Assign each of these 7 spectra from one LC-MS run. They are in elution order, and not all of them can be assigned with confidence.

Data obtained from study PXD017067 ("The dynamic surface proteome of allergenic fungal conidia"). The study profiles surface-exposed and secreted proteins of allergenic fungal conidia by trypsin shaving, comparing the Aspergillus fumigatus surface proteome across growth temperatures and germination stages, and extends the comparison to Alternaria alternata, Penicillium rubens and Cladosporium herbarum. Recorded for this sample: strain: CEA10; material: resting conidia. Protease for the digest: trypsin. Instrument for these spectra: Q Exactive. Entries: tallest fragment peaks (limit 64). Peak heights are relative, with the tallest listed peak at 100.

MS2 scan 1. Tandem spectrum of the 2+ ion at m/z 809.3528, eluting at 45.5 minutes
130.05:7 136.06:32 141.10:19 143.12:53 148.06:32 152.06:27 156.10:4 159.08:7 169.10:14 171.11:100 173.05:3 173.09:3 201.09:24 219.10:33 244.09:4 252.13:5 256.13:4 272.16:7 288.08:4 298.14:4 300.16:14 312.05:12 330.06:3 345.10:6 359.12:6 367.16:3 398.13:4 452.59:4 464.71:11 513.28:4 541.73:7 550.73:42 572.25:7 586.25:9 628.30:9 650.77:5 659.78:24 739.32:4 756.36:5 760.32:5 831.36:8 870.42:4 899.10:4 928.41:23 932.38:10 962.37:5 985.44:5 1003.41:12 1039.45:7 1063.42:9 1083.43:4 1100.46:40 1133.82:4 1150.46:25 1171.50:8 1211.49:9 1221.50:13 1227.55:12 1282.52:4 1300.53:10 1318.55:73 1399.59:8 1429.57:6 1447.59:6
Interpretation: no reliable match

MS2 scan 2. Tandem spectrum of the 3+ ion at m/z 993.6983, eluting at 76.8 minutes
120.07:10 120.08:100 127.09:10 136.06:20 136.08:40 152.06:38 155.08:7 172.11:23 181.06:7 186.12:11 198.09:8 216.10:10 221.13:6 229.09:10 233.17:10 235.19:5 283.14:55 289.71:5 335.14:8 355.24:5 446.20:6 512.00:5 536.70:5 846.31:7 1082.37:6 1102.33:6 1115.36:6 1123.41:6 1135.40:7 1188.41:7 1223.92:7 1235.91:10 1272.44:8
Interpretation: unidentified

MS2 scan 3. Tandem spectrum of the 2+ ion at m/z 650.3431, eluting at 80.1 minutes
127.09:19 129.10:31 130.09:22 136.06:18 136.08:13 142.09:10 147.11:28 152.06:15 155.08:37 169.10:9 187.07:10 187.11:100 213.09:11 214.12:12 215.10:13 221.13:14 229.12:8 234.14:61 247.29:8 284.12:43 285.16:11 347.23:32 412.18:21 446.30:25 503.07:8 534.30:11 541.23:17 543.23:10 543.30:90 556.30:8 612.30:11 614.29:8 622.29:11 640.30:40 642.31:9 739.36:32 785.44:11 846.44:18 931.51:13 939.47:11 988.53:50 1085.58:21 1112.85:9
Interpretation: DVPGEQEVVLSK
Probability correct: 98%
Bond coverage: 7 of 11
Order taken from the database: D1-V2, E5-V8
Fragment annotation:
ion	m/z
y1	147.11
y2	234.14
y3	347.23
y4	446.30
y8	931.51
y9	988.53
y10	1085.58
y10 2+	543.30
b2	215.10
y1-H2O	129.10
y1-NH3	130.09
y7-NH3	785.44
y10-H2O 2+	534.30
a2	187.11
int(PG-CO)	127.09
int(PG)	155.08
int(GE)	187.07
int(EV)	229.12
int(PGE)	284.12
int(PGEQ)	412.18
int(PGEQE)	541.23
int(PGEQEV)	640.30

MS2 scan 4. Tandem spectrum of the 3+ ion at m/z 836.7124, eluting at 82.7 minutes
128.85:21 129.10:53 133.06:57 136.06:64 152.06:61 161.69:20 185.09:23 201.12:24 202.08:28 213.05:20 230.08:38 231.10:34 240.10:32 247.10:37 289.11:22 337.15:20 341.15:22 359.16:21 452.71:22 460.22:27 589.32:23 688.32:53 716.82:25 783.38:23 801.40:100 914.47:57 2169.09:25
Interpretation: no peptide assigned

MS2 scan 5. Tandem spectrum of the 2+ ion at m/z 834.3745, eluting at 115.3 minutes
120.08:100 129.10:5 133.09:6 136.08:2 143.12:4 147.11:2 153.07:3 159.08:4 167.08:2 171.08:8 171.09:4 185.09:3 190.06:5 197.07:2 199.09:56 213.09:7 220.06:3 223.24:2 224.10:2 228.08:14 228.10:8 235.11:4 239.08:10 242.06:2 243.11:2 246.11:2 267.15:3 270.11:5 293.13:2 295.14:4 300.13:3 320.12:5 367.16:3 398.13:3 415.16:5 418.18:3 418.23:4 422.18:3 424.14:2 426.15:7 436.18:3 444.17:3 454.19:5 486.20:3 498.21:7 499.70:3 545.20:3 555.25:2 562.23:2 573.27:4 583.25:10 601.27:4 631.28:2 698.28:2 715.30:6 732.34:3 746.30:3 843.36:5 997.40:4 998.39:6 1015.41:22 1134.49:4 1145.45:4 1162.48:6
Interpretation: unassigned

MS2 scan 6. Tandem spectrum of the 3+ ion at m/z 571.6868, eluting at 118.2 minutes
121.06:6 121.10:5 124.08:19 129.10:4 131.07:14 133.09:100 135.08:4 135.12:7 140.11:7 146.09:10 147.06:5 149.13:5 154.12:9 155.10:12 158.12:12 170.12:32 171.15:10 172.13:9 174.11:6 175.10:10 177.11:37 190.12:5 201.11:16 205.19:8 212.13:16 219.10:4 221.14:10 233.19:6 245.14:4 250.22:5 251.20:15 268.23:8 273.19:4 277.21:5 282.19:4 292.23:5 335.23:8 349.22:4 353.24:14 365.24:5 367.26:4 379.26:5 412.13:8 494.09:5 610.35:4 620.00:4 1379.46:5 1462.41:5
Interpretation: none found

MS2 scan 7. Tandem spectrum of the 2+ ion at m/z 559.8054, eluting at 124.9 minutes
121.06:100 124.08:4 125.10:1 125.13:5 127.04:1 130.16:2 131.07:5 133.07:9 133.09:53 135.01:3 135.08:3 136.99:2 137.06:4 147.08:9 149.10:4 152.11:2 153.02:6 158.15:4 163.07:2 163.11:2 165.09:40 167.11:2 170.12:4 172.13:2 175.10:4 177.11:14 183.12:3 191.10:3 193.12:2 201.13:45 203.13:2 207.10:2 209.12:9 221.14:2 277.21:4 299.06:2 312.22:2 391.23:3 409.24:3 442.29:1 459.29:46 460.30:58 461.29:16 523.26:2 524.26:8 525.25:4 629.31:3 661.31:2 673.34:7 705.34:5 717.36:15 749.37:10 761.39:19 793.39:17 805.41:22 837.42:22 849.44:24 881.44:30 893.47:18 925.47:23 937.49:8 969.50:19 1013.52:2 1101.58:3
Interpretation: not identified